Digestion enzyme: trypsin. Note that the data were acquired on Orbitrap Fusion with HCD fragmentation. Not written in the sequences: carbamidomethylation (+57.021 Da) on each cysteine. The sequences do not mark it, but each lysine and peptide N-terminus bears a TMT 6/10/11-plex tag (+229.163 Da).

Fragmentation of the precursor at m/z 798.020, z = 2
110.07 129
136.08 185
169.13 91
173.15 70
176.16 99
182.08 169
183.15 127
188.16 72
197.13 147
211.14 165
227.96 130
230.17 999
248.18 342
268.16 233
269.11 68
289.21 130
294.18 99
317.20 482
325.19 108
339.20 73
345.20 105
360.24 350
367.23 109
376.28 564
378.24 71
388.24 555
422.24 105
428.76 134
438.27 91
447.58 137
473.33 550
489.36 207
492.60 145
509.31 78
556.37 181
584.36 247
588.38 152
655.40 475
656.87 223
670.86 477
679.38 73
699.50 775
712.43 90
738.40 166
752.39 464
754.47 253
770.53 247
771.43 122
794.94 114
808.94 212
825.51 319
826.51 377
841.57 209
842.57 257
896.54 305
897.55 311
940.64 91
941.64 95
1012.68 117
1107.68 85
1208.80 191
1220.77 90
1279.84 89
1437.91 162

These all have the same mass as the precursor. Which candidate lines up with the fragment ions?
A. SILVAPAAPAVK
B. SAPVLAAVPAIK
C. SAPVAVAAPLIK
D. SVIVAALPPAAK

Answer: C
Looking at matched b and y ions, we get 2 for A, 5 for B, 13 for C and 2 for D.

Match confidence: 0.99
Fragment matches:
230.17,intact tag
268.16,APV internal
289.21,a1
317.20,b1
339.20,APVA internal
360.24,a2
367.23,PVAV internal
376.28,y1
388.24,b2
438.27,PVAVA internal
489.36,y2
509.31,PVAVAA internal
556.37,a4
584.36,b4
655.40,b5
699.50,y4
754.47,b6
770.53,y5
825.51,b7
841.57,y6
896.54,b8
897.55,b8 isotope
940.64,y7
941.64,y7 isotope